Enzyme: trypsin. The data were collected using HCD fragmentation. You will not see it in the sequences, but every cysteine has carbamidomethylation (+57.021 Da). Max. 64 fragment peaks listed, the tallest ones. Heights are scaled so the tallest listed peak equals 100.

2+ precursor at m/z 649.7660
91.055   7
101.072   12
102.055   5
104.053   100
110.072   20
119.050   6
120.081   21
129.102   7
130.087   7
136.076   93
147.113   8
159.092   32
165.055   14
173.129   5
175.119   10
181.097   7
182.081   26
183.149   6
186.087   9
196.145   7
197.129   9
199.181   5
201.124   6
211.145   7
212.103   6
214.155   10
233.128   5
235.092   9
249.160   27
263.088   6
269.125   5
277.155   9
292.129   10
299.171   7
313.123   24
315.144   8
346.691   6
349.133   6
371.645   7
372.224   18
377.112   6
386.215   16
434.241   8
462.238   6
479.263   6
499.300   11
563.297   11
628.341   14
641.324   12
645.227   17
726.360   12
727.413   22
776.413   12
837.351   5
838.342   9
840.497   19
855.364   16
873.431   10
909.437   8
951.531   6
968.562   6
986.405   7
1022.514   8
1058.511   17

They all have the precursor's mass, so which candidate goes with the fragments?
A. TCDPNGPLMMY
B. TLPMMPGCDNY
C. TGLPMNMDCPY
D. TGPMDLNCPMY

The answer is A.

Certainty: 0.99
Explained peaks:
M immonium 104.053
Y immonium 136.076
y1 182.081
y2 313.123
b6 645.227
b8 855.364
b8-NH3 838.342
b9 986.405
b3 377.112
internal PNGPL 479.263
internal PNG 269.125
b8-H2O 837.351